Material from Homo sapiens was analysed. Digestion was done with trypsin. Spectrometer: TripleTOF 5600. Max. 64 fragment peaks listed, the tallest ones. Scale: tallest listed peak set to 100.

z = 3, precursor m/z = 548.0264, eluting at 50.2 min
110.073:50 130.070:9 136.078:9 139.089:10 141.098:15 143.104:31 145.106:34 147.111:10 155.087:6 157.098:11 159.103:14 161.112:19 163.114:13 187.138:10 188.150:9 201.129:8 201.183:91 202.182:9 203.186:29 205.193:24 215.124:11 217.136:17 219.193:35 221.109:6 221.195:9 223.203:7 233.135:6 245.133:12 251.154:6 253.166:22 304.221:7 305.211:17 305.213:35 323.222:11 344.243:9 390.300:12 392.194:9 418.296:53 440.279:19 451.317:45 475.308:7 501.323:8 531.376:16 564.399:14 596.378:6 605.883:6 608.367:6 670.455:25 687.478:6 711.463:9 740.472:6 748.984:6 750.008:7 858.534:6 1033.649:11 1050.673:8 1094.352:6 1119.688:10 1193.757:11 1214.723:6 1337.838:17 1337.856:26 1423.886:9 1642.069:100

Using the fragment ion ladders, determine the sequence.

Converting the precursor at m/z 548.0264 (3+) to neutral mass gives 1641.057 Da.

Stepping through the y ions from the C-terminus, beginning from water plus a proton (19.018):
y1 451.317: +432.299 = K(+304.21)
y2 564.399: +113.082 = L/I
y3 711.463: +147.064 = F
y4 858.534: +147.071 = F
Subtracting the last y ion from MH+: 783.53 = an unassigned stretch

b-ion ladder, read starting at the N-terminus, from a single proton (1.007):
b1 418.296: +417.289 = L/I with the terminal +304.21
b2 531.376: +113.080 = L/I
b3 687.478: +156.102 = R

b 687.478 plus y 858.534 differs from the neutral mass plus two protons by 97.06 = P

This spectrum was matched to (+304.21)-IIRPFFLK(+304.21), which has a computed mass of 1641.059 Da. Note that the steps do not separate L from I.

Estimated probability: 0.99
Peak assignments: b1 at 418.30; y1 at 451.32; b3-NH3 at 670.46; cleaved tag at 305.21; b2 at 531.38; y2 at 564.40; a1 at 390.30; b3²⁺ at 344.24; y3 at 711.46; y4 at 858.53; b7²⁺ at 596.38; b3 at 687.48